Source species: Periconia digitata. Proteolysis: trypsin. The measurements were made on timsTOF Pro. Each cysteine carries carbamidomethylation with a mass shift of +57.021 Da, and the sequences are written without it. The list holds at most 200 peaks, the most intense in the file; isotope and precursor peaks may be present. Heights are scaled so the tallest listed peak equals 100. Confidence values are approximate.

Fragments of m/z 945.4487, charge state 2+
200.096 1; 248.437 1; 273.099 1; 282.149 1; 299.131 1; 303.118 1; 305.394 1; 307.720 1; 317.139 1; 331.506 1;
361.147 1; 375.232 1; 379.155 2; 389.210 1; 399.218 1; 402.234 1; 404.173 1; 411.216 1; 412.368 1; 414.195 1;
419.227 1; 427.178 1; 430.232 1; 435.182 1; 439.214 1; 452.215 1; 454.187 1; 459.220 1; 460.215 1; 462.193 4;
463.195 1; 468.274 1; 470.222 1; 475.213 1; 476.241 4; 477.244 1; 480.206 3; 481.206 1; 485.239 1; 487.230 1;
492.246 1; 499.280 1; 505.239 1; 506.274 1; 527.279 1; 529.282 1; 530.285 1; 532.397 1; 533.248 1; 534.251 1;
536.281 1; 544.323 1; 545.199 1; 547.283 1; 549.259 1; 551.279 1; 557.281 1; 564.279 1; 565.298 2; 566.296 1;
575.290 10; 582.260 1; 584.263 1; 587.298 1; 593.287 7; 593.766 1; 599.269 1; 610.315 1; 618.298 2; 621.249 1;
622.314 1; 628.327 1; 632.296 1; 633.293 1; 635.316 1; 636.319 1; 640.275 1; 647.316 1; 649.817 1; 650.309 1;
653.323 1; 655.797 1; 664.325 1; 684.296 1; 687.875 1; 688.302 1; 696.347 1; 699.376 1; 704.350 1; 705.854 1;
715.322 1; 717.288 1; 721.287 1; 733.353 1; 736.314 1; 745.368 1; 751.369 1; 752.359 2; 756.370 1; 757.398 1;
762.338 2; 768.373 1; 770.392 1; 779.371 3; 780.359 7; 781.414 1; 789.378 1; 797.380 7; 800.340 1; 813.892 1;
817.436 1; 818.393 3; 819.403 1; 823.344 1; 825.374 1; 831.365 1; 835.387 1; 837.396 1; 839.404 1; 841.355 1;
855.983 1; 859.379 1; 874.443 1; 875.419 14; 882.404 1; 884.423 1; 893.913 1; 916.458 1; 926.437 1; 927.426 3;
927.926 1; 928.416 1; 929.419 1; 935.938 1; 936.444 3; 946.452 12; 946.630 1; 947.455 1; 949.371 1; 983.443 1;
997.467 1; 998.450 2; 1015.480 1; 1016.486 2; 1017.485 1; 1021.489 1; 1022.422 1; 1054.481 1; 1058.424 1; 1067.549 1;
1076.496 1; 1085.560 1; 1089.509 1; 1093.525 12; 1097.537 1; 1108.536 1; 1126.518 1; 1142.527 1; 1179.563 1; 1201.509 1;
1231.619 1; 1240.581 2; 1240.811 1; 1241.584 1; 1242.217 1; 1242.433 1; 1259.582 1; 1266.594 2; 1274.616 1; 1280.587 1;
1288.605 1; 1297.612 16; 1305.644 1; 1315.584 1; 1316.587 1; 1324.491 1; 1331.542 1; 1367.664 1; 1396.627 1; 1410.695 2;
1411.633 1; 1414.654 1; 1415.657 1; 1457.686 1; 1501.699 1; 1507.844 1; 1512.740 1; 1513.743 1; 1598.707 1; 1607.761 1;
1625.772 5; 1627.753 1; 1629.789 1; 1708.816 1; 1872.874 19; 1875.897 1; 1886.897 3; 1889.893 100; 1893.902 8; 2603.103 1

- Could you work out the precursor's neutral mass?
  Multiplying (m/z − 1.00728) by 2 gives a neutral mass of 1888.883 Da.

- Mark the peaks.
  389.210,y3 +NQK
476.241,y4 +S
704.350,y6 +EV
818.393,y7 +N
875.419,y8 +G
1093.525,y10 +FA
1240.581,y11 +F
1297.612,y12 +G
1410.695,y13 +L
705.854,y13++
756.370,y14++ +T
1625.772,y15 +N
379.155,b3 +YTN
480.206,b4 +T
593.287,b5 +L
650.309,b6 +G
797.380,b7 +F
1015.480,b9 +FA
1315.584,b12 +GNE
1414.654,b13 +V
1501.699,b14 +S
459.220,y4-NH3
1076.496,y10-NH3
1280.587,y12-NH3
1607.761,y15-H2O
1708.816,y16-H2O
361.147,b3-H2O
462.193,b4-H2O
575.290,b5-H2O
632.296,b6-H2O
779.371,b7-H2O
780.359,b7-NH3
926.437,b8-H2O
927.426,b8-NH3
997.467,b9-H2O
998.450,b9-NH3
1054.481,b10-H2O
1396.627,b13-H2O
1598.707,b15-NH3
622.314,a6
936.444,precursor-H2O++
1889.893,precursor
419.227,int(TLGF)
463.195,b4-H2O 13C
477.244,y4 13C
481.206,b4 13C
819.403,y7 13C
1241.584,y11 13C
1316.587,b12 13C
1415.657,b13 13C

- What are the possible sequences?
  YTNTLGFFAGNEVSNQK
Confidence: confident

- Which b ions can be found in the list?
  b3, b4, b5, b6, b7, b9, b12, b13 and b14.

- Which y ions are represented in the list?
  y3, y4, y6, y7, y8, y10, y11, y12, y13, y14 and y15.

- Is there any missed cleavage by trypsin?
  None were missed.